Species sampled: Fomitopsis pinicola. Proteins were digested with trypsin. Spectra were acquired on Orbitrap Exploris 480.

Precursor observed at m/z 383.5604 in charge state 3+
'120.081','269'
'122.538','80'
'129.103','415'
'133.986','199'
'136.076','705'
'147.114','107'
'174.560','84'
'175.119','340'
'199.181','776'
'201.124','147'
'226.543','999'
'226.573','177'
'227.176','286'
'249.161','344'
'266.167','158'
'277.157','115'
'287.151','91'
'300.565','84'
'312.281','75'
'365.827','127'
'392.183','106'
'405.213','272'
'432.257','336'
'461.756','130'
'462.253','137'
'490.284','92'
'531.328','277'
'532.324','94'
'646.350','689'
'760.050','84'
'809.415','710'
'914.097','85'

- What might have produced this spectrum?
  {"IILYDVKER": "high"}

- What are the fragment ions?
  175.119: y_1, 432.257: y_3, 531.328: y_4, 266.167: y_4 2+, 646.350: y_5, 809.415: y_6, 405.213: y_6 2+, 461.756: y_7 2+, 227.176: b_2, 199.181: a_2, 249.161: internal LY-CO, 277.157: internal LY, 392.183: internal LYD, 136.076: Imm-Y, 462.253: y_7 2+ 13C

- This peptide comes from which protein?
  Anaphase-promoting complex subunit 4-like WD40 domain-containing protein (FOMPIDRAFT_1023695, S8FGL1, Fomitopsis schrenkii), residues 503 to 511.

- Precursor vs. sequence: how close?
  Error -0.6 ppm vs. calculated m/z 383.5606.

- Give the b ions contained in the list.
  b2.

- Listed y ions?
  y1, y3, y4, y5, y6 and y7.